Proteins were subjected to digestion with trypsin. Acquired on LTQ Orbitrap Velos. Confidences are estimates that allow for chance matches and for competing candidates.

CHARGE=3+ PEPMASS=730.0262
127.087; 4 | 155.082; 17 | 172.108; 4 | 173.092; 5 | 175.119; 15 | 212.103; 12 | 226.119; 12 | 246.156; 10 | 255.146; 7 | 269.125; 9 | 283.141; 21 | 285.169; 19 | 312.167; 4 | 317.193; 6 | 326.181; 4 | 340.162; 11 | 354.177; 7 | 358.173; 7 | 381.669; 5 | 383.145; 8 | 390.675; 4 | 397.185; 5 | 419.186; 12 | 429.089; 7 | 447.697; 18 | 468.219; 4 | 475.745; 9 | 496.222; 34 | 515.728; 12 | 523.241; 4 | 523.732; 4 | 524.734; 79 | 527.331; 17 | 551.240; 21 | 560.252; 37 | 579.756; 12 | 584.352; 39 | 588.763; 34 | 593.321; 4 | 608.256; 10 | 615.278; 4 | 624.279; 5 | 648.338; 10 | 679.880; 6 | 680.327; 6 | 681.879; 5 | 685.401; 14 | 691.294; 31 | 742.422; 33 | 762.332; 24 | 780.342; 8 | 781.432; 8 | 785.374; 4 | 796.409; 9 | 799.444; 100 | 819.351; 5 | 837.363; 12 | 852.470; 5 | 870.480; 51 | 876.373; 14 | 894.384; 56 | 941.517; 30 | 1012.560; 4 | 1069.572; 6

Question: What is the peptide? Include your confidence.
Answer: (itraq4)-AS(ph)PAGTAGGPGAGAAAGGTGPLAAR
Estimated probability: 0.99
Lower-ranked matches: none in contention

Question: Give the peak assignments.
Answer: int GP-28 = 127.09; int GP = 155.08; int TA = 173.09; y1 = 175.12; int GGP = 212.10; int PAG = 226.12; y2 = 246.16; int GGPG = 269.13; int AGGP = 283.14; b2-98 = 285.17; y3 = 317.19; int PGAGA = 354.18; b2 = 383.15; a4 = 523.24; y5 = 527.33; b4 = 551.24; y6 = 584.35; b5 = 608.26; y7 = 685.40; b6-18 = 691.29; y8 = 742.42; b7-18 = 762.33; b7 = 780.34; y9-18 = 781.43; b9-98 = 796.41; y9 = 799.44; b8-18 = 819.35; b8 = 837.36; y10-18 = 852.47; y10 = 870.48; b9-18 = 876.37; b9 = 894.38; y11 = 941.52; y12 = 1012.56; y13 = 1069.57

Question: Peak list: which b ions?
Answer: b2, b4, b5, b7, b8 and b9.